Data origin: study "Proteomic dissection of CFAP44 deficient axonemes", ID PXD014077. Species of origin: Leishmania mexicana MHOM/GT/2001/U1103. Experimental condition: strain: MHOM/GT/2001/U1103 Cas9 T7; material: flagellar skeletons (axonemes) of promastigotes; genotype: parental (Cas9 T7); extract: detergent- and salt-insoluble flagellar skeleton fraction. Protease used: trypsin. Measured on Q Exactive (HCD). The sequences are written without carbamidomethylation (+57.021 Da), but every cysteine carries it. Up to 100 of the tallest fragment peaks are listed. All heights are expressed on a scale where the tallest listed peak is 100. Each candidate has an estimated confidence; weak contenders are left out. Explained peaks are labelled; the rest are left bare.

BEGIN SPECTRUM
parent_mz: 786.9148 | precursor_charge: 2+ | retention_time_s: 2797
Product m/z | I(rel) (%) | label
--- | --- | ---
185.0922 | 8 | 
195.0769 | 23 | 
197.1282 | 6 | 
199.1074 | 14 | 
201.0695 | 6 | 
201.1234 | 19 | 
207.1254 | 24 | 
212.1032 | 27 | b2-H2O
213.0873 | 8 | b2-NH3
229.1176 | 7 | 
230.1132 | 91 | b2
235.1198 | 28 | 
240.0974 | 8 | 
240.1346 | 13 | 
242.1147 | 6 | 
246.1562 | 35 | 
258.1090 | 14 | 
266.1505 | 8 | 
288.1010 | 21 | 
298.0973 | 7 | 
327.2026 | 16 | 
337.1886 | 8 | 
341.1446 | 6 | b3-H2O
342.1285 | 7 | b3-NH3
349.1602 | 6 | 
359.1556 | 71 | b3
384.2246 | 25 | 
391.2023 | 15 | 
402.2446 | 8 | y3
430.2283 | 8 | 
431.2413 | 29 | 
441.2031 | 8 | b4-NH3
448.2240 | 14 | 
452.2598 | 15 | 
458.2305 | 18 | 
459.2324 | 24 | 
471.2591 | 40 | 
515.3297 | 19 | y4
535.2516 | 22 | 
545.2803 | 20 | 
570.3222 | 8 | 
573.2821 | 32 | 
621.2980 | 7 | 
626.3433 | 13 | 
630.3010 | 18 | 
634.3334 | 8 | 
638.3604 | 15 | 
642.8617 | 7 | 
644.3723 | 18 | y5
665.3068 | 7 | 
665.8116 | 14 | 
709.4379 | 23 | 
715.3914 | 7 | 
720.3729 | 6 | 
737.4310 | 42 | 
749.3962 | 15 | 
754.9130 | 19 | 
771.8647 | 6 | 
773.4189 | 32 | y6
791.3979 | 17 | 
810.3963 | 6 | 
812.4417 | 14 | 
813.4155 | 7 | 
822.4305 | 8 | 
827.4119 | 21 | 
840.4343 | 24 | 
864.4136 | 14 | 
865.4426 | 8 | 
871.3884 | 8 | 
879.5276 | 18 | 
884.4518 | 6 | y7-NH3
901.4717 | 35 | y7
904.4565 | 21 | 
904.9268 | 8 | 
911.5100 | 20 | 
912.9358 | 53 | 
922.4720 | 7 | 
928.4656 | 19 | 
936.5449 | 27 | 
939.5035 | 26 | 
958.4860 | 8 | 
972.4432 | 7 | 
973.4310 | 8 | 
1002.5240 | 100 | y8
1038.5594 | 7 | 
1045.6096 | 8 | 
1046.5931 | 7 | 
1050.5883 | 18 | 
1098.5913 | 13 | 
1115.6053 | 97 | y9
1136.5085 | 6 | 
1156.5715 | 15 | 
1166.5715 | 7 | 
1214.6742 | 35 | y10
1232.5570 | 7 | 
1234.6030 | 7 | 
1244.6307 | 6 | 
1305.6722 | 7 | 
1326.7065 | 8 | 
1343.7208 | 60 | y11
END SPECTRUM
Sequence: TQEVLTQEELNLR - high, 99%
Calculated mass: 1571.8155 Da
Mass error: -0.3 ppm
Explained intensity: 34%
Backbone bonds with an ion: 9 of 12
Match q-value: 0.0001
Protein: Uncharacterized protein (LMXM_16_1510, E9AQW4)
Residues: 5-17
Species: Leishmania mexicana
Measured neutral mass: 1571.815 Da
Order not fixed by the main ion series: T1-Q2, N11-R13